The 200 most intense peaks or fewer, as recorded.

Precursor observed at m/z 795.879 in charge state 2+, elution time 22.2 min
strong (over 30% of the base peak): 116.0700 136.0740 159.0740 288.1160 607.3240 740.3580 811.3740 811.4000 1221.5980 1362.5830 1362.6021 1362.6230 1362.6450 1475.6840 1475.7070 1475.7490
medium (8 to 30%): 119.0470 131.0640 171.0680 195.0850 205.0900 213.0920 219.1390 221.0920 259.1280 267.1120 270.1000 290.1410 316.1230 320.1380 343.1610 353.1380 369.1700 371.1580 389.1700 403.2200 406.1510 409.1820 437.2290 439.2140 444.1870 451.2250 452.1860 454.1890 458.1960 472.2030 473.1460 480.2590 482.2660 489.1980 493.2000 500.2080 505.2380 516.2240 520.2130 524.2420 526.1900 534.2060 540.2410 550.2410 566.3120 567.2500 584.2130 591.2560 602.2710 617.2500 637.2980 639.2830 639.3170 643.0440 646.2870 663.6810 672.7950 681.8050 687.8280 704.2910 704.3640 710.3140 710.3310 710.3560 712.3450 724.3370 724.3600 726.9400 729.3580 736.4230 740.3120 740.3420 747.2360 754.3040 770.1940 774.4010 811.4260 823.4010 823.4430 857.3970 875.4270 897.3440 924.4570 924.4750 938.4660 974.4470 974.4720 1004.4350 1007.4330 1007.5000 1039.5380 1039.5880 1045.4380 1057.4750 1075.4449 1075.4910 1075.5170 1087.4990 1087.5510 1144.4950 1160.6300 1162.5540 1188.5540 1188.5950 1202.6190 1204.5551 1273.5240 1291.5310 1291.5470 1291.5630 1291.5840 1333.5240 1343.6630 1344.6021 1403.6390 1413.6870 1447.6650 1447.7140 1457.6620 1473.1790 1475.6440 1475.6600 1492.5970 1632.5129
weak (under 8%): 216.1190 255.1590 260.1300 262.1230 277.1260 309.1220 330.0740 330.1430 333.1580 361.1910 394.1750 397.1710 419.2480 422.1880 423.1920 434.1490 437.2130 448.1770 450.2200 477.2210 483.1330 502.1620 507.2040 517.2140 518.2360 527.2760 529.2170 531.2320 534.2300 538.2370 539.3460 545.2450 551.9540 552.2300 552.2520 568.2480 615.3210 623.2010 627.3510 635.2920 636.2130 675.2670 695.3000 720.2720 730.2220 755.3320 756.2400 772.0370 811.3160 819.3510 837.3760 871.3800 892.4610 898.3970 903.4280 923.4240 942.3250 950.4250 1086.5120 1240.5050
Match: TGETYTCVVAHEALP - 99%
Modifications: none; Formula: C69H107N17O24S; Calculated mass: 1589.7396 Da
Labelled peaks:
mz,ion
116.0700,y1+
136.0740,immonium Y
159.0740,b2+
270.1000,b3-H2O+
288.1160,b3+
371.1580,b4-H2O+
389.1700,b4+
409.1820,int AHEA
437.2130,int VAHE
451.2250,int HEAL
524.2420,a5+
534.2060,b5-H2O+
552.2300,b5+
566.3120,y5+
635.2920,b6-H2O+
637.2980,b12-H2O++
646.2870,b12++
672.7950,b13-H2O++
681.8050,b13++
729.3580,b14-H2O++
736.4230,y7+
837.3760,b8-H2O+
938.4660,y9+
1007.4330,b10-H2O+
1039.5380,y10+
1144.4950,b11-H2O+
1162.5540,b11+
1202.6190,y11+
1273.5240,b12-H2O+
1291.5470,b12+
1344.6021,b13-H2O+
1362.6021,b13+
1457.6620,b14-H2O+
1475.6840,b14+

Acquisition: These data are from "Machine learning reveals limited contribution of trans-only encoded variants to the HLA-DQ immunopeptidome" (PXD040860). Source species: Homo sapiens. Note that the peptides were measured with no protease digestion. The instrument in this experiment was TripleTOF 5600.